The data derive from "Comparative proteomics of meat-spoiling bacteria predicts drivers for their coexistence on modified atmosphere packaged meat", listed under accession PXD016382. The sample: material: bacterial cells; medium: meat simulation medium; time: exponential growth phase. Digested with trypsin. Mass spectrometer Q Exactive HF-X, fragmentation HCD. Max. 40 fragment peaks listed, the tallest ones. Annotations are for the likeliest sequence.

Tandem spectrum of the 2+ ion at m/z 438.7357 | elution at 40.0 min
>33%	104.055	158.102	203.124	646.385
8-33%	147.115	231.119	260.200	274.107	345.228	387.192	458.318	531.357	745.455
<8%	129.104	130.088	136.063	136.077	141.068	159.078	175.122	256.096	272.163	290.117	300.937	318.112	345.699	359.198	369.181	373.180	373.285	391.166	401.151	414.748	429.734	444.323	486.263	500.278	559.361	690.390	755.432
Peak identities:
y1: 147.115
y1-17: 130.088
y6^2+: 345.699
a2: 159.078
y6: 690.390
Candidates, best first:
#1 GEPALFDK [0.85]
Monoisotopic mass: 875.4389 Da | Error: +20.5 ppm | Bond coverage: 2 of 7 | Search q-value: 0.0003 | Order not shown by the fragments: G1-E2, P3-D7